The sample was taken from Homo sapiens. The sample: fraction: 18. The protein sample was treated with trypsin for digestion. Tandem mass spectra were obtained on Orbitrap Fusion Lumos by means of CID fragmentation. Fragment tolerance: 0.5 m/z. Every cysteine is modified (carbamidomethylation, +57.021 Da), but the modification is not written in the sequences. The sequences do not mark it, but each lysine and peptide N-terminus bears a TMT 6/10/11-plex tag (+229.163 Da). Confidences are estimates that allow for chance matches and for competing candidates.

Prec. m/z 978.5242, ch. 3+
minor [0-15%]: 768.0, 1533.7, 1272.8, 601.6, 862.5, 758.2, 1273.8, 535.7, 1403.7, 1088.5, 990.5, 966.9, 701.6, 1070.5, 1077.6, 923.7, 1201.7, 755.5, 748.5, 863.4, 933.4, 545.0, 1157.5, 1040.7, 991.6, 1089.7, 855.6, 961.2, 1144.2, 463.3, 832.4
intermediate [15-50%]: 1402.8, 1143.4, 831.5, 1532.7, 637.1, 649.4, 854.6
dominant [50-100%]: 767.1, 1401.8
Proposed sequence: ILLSVVSM(ox)LAEPNDESGANVDASK 0.99
PTMs: oxidation on M8
Monoisotopic mass: 2932.5469 Da
Bonds covered: 13 of 23
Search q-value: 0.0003
Protein: Ubiquitin-conjugating enzyme E2 G2 (UBE2G2, P60604)
Organism: Homo sapiens
Precursor neutral mass: 2932.551 Da
Identified fragments: 463.3 y2; 545.0 b8++; 601.6 b9++; 637.1 b10++; 649.4 y4; 701.6 b11++; 748.5 y5; 755.5 b5; 767.1 y13++; 831.5 y14++; 854.6 b6; 862.5 y6; 863.4 y6 iso1; 923.7 y16++ or b7-H2O; 933.4 y7; 990.5 y8; 991.6 y8 iso1; 1040.7 y18++; 1077.6 y9; 1143.4 b20++; 1201.7 b9; 1272.8 b10; 1273.8 b10 iso1; 1401.8 b11; 1402.8 b11 iso1; 1532.7 y13; 1533.7 y13 iso1